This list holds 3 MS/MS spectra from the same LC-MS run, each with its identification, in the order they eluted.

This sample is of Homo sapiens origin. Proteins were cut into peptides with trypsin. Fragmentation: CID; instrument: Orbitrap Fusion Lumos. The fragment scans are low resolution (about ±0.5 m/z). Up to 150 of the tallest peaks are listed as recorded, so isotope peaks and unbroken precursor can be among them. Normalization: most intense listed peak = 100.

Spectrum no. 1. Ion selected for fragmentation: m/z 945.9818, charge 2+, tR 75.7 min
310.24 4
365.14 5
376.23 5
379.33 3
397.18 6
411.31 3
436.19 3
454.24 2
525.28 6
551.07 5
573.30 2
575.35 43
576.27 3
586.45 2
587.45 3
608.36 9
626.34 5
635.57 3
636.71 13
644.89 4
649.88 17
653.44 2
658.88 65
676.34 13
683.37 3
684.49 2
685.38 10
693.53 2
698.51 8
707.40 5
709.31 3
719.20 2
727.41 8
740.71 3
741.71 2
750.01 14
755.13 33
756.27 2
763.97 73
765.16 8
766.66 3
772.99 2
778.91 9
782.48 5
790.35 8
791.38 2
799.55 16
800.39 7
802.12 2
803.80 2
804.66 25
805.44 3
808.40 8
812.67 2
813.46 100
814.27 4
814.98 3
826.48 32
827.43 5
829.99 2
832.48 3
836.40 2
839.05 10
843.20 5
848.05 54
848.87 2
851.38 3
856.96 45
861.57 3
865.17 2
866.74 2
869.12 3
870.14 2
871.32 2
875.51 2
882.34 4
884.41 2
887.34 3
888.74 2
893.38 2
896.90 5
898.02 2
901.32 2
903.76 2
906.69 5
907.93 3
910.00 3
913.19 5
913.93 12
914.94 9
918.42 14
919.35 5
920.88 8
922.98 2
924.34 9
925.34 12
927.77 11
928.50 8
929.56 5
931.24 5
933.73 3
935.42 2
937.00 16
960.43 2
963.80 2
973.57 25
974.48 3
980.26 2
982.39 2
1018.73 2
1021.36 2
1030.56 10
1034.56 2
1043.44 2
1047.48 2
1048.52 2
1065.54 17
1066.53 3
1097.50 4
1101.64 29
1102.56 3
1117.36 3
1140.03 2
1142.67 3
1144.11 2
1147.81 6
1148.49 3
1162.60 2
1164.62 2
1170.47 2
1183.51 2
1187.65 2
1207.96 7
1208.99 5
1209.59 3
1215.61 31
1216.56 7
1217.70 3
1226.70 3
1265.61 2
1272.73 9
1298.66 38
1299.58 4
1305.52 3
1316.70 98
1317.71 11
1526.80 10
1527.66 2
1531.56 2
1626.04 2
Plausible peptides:
- [+229.1629]-HSATTVFGANTPIVSC[+57.0215]	high
Precursor mass error: -0.9 ppm
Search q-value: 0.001
Protein: Myoferlin (MYOF, Q9NZM1)
Precursor neutral mass: 1889.949 Da
Peptide ends: one end was not made by the enzyme
Identified fragments: {"365.14": "y3", "436.19": "b2-H2O", "454.24": "b2", "525.28": "b3", "575.35": "y5", "576.27": "y5+i", "608.36": "b4-H2O", "626.34": "b4", "658.88": "b11^2", "676.34": "y6", "709.31": "b5-H2O", "727.41": "b5", "763.97": "b13^2", "790.35": "y7", "791.38": "y7+i", "808.40": "b6-H2O", "813.46": "b14^2", "826.48": "b6", "827.43": "b6+i", "856.96": "b15^2", "918.42": "y9", "919.35": "y9+i", "937.00": "prec-H2O^2", "973.57": "b7", "974.48": "b7+i", "1030.56": "b8", "1047.48": "y10-H2O", "1065.54": "y10", "1066.53": "y10+i", "1101.64": "b9", "1102.56": "b9+i", "1164.62": "y11", "1187.65": "a10", "1215.61": "b10", "1216.56": "b10+i", "1298.66": "b11-H2O", "1316.70": "b11", "1317.71": "b11+i", "1526.80": "b13", "1527.66": "b13+i", "1626.04": "b14"}

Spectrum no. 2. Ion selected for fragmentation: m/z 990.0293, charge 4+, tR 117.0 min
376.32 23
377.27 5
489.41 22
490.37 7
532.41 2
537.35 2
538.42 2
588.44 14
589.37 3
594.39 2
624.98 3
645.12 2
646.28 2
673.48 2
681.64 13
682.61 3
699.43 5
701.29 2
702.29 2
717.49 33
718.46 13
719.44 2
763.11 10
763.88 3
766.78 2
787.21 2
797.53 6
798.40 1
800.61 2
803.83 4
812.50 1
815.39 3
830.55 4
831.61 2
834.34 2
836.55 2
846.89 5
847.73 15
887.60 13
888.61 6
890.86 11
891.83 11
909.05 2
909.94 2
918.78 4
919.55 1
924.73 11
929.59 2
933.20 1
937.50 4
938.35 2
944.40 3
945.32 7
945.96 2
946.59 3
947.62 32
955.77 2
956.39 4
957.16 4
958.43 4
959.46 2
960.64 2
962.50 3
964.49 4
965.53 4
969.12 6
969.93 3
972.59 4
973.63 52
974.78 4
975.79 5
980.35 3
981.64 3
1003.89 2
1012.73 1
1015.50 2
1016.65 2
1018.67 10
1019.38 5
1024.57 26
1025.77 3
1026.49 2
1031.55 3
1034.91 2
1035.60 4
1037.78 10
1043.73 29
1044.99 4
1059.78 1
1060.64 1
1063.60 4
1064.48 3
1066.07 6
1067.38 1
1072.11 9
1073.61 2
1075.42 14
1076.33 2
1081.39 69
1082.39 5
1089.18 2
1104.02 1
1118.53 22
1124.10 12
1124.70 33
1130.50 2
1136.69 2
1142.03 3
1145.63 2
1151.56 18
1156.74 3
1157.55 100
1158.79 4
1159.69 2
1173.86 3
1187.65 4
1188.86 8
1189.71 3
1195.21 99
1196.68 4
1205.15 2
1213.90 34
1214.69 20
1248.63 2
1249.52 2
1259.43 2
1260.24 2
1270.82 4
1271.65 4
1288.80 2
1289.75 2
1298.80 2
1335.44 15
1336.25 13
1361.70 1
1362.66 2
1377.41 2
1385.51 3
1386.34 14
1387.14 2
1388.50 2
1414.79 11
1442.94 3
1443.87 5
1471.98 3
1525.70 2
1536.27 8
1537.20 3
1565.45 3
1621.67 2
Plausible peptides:
- [+229.1629]-SVQEYQVGQLYSVAEASK[+229.1629]NETGGGEGIEVLK[+229.1629]	high
Precursor mass error: -2.7 ppm
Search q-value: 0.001
Protein: Phosphatidylinositol transfer protein beta isoform (PITPNB, P48739)
Precursor neutral mass: 3956.088 Da
Peptide ends: one end was not made by the enzyme
Identified fragments: {"376.32": "y1", "377.27": "y1+i", "489.41": "y2", "490.37": "y2+i", "588.44": "y3", "589.37": "y3+i", "681.64": "b10^2", "717.49": "y4", "718.46": "y4+i", "763.11": "b11^2", "830.55": "y5", "831.61": "y5+i", "887.60": "y6", "888.61": "y6+i", "964.49": "b6", "1024.57": "y16^2", "1063.60": "b7", "1064.48": "b7+i", "1124.10": "y18^2", "1173.86": "y19^2", "1187.65": "y10", "1213.90": "b18^2", "1288.80": "y11", "1335.44": "b20^2", "1442.94": "b23^2", "1536.27": "b25^2"}

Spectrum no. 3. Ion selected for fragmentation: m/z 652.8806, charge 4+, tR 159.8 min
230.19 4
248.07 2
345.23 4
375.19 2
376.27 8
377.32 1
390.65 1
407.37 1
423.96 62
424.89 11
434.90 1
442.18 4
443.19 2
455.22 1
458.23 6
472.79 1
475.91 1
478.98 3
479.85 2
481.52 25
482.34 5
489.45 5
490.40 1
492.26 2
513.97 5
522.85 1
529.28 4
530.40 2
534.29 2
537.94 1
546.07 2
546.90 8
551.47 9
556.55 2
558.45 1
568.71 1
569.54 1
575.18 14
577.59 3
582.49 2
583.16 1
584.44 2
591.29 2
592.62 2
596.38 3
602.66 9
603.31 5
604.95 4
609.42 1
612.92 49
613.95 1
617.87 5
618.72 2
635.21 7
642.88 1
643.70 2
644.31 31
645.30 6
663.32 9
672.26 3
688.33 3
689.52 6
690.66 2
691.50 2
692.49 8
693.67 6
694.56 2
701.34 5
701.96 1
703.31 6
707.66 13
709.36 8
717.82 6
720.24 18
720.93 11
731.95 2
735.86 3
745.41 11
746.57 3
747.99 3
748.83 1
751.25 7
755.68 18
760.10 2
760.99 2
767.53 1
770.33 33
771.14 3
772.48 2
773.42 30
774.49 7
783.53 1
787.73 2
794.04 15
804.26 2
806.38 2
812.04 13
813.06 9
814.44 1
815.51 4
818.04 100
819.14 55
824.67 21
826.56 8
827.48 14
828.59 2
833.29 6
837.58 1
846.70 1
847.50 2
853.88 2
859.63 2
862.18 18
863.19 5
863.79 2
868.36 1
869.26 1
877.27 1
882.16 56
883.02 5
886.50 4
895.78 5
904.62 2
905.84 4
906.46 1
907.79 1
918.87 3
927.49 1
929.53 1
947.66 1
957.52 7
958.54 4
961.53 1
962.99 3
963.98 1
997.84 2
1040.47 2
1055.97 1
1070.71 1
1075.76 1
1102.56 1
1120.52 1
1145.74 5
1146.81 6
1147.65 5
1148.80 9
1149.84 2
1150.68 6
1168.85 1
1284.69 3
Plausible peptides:
- [+229.1629]-DLADELALVDVIEDK[+229.1629]LK[+229.1629] with a sodium ion in place of a proton (+21.982 Da); the site is not settled	fairly high
Protein: L-lactate dehydrogenase A chain (LDHA, P00338)
Precursor neutral mass: 2607.493 Da
Identified fragments: {"345.23": "b1", "376.27": "y1", "377.32": "y1+i", "423.96": "y3^2", "458.23": "b2", "481.52": "y4^2", "489.45": "y2", "490.40": "y2+i", "529.28": "b3", "551.47": "y10^3", "575.18": "y11^3", "612.92": "y12^3", "644.31": "b4", "645.30": "b4+i", "663.32": "y7^2", "720.24": "y8^2", "745.41": "a5", "755.68": "y16^3", "770.33": "y9^2", "773.42": "b5", "774.49": "b5+i", "824.67": "b13^2", "826.56": "y10^2", "862.18": "y11^2", "882.16": "b14^2", "886.50": "b6", "957.52": "b7", "958.54": "b7+i", "1284.69": "b10"}